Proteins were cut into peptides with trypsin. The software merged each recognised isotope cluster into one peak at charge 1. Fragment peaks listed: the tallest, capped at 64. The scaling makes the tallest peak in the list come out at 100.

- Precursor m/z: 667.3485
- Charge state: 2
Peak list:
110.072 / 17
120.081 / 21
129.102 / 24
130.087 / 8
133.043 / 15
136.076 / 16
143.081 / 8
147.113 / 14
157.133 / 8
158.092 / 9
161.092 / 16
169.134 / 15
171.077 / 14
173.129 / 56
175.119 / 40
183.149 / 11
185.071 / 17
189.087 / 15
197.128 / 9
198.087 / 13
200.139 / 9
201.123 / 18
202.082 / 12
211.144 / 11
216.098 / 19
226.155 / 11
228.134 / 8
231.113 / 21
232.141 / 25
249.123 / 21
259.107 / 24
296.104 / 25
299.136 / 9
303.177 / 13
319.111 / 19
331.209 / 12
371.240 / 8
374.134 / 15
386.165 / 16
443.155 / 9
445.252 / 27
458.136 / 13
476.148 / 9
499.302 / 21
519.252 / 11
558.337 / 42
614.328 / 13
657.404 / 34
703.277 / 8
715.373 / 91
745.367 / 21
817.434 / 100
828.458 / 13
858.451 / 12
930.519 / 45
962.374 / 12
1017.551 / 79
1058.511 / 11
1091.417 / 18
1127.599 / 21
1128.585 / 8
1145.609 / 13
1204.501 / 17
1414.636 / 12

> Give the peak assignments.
{"y1": 175.119, "y2": 232.141, "y3": 331.209, "y4": 445.252, "y5": 558.337, "y6": 657.404, "y7": 817.434, "y8": 930.519, "y9": 1017.551, "y10": 1145.609, "b2": 189.087, "y1-NH3": 158.092, "y10-H2O": 1127.599, "y10-NH3": 1128.585, "b2-H2O": 171.077, "b3-H2O": 299.136, "b4-H2O": 386.165, "a2": 161.092, "int SL-CO": 173.129, "int SQ-H2O": 198.087, "int LN-CO": 200.139, "int SL": 201.123, "int SQ": 216.098, "int LN": 228.134, "immonium C(cam)": 133.043}

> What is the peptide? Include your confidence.
TSQSLC[Carbamidomethyl]VLNVGR
Posterior probability: 0.99

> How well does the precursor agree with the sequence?
Error in ppm: +0.3 (calculated m/z 667.3483).

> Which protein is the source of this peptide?
Uncharacterized protein LOC118280965 isoform X1 (LOC118280965, A0A9R0E107, Spodoptera frugiperda), residues 360 to 371.